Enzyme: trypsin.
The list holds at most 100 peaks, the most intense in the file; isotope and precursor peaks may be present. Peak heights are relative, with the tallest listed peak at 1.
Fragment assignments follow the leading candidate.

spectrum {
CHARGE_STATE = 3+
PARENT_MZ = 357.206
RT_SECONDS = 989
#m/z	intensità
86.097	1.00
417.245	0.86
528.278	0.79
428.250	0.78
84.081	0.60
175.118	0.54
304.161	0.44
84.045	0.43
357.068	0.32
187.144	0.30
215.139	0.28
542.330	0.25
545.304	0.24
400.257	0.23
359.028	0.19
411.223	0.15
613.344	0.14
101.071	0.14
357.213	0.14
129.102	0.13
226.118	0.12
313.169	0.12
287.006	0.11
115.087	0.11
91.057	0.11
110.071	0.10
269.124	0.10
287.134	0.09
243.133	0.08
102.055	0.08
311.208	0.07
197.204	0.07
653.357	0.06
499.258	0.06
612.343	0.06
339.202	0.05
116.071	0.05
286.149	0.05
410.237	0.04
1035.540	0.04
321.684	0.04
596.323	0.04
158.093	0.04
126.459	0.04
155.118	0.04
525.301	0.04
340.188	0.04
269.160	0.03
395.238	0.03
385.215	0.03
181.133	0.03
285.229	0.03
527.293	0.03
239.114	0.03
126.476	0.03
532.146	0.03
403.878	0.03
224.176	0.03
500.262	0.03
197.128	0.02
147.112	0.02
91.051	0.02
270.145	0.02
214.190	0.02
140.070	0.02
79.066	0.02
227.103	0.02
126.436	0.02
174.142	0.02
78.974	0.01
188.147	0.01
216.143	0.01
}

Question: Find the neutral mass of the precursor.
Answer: 1068.596 Da, from (m/z − 1.00728) × 3.

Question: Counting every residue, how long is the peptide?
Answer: Residues: 9.

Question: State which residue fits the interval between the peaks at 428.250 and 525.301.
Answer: The match is proline (P): gap 97.051, residue mass 97.053.

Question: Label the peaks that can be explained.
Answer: 84.05 -> imm. E-H2O, 84.08 -> imm. K-NH3, 86.10 -> imm. L/I, 101.07 -> imm. Q, 102.06 -> imm. E, 158.09 -> y1-NH3+, 175.12 -> y1+, 214.19 -> a2+, 215.14 -> internal IE-CO, 216.14 -> internal IE-CO isotope, 224.18 -> b2-H2O+, 226.12 -> internal PQ, 243.13 -> internal IE, 286.15 -> y2-H2O+, 287.13 -> y2-NH3+, 304.16 -> y2+, 313.17 -> y5-NH3++, 321.68 -> y5++, 339.20 -> b3-H2O+, 340.19 -> b3-NH3+, 400.26 -> a4+, 410.24 -> b4-H2O+, 411.22 -> b4-NH3+, 417.25 -> y3+, 428.25 -> b4+, 525.30 -> b5+, 527.29 -> y4-H2O+, 528.28 -> y4-NH3+, 545.30 -> y4+, 653.36 -> b6+

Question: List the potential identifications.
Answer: KLDAPQIER
P(correct): 99%
Runners-up: none close

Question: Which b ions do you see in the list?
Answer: b4, b5 and b6.